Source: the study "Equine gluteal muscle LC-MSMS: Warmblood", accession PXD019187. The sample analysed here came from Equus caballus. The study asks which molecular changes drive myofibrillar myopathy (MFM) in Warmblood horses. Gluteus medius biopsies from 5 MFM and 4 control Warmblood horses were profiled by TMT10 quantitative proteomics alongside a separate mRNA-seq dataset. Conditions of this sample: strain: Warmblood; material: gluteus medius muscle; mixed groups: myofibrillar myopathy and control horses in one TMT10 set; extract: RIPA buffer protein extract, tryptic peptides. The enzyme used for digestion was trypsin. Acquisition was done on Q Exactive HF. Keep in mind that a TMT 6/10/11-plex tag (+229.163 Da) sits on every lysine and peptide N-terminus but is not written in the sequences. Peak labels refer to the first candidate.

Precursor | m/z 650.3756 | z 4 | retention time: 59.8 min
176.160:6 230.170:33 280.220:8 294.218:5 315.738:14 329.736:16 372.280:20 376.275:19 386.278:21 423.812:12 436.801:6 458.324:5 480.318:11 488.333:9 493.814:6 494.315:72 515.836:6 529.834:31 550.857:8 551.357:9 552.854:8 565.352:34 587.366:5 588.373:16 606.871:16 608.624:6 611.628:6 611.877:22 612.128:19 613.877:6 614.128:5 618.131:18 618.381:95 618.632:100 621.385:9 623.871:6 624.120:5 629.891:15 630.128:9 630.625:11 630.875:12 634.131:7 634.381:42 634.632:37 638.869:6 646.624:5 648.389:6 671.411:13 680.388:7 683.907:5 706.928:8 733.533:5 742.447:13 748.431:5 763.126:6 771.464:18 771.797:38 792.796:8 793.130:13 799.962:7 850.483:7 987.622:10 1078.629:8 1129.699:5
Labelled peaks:
whole tag	230.170
b_1++	294.218
b_2++	329.736
y_1+	376.275
b_3++	386.278
y_3++	423.812
b_4++	436.801
y_4++	488.333
b_5++	494.315
b_6++	529.834
y_5++	552.854
b_7++	565.352
y_6++	588.373
prec-CH4SO++++	634.381
prec-CH4SO++++ iso1	634.632
b_8++	638.869
y_2+	733.533
b_5+	987.622
b_7+	1129.699
Sequence: KAITDAAM(ox)M(ox)AEELKK, probability 0.99
Elemental formula: C102[13C]16H204N22[15N]4O33S2 | Error: -8.1 ppm | Explained intensity: 38% | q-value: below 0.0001 | Residues whose order the peaks leave open: none